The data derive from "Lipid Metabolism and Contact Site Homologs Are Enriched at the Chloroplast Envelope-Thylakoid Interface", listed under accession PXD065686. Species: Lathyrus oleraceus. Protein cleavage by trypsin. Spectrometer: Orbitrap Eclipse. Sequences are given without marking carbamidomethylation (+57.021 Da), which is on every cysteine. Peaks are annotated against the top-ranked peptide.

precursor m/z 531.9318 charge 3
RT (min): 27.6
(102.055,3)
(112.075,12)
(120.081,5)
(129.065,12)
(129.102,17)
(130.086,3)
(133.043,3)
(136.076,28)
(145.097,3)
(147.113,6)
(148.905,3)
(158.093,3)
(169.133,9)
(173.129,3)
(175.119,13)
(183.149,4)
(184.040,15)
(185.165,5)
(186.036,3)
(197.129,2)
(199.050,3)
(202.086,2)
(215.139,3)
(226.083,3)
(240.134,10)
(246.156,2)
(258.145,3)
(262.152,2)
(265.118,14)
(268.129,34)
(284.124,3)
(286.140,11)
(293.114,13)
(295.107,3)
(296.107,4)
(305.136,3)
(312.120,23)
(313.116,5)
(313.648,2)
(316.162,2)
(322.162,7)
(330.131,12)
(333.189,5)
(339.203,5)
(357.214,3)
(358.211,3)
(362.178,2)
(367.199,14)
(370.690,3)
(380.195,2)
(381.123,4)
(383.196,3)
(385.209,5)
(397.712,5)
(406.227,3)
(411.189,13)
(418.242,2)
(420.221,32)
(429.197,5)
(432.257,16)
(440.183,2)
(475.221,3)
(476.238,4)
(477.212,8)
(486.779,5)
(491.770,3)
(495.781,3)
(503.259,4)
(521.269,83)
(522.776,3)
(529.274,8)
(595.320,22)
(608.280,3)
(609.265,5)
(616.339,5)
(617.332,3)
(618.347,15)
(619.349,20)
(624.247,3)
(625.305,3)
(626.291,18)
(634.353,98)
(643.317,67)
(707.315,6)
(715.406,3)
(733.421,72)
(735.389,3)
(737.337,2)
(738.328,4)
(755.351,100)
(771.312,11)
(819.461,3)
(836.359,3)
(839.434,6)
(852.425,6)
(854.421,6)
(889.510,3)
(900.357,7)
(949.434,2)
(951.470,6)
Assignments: 175.119 y1 +R, 262.152 y2 +S, 432.257 y4 +GL, 595.320 y5 +Y, 755.351 y6 +C, 854.421 y7 +V, 951.470 y8 +P, 476.238 y8++, 529.274 b5, 643.317 b6 +N, 322.162 b6++, 370.690 b7++ +P, 839.434 b8 +V, 420.221 b8++, 158.093 y1-NH3, 358.211 y3-NH3, 737.337 y6-H2O, 738.328 y6-NH3, 625.305 b6-H2O, 626.291 b6-NH3, 313.648 b6-NH3++, 362.178 b7-NH3++, 240.134 internal GLS-H2O, 258.145 internal GLS, 381.123 internal CYG, 133.043 imm(C(cam)), 136.076 imm(Y)
Peptide matches: {"KANSQNPVCYGLSR": "99%"}
Elemental formula: C66H108N22O22S | Calculated mass: 1592.7729 Da | Intensity explained: 35% | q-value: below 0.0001 | Organism: Pisum sativum | Measured neutral mass: 1592.774 Da